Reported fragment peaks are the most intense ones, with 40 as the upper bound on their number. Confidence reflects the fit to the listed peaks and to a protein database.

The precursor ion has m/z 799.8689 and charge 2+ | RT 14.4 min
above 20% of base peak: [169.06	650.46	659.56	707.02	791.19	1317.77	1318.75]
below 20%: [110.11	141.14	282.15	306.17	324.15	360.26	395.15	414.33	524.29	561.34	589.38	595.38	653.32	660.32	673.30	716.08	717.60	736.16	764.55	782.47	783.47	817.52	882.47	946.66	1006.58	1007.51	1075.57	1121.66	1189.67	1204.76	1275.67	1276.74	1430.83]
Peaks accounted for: {"110.11": "H immonium", "169.06": "b2-H2O", "306.17": "b3-H2O", "324.15": "b3", "395.15": "b4", "414.33": "y4", "524.29": "b5", "653.32": "b6", "707.02": "y13++", "782.47": "b7", "783.47": "b7 M+1", "791.19": "parent-H2O++", "817.52": "y8", "946.66": "y9", "1075.57": "y10", "1204.76": "y11", "1275.67": "y12", "1276.74": "y12 M+1"}
Top candidate: EGHAEEESTSQGPLK (99%)
PTMs: none | Chemical formula: C65H103N19O28 | Matched intensity: 43% | Cleavages seen: 7 of 14 | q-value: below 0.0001 | Protein's organism: Toxoplasma gondii | Neutral mass: 1597.723 Da

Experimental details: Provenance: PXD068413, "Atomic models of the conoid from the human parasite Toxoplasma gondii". The specimen is from Toxoplasma gondii. Proteins were subjected to digestion with trypsin. The measurements were made on Orbitrap Eclipse. Fragment masses are of low resolution, good to about 0.5 m/z.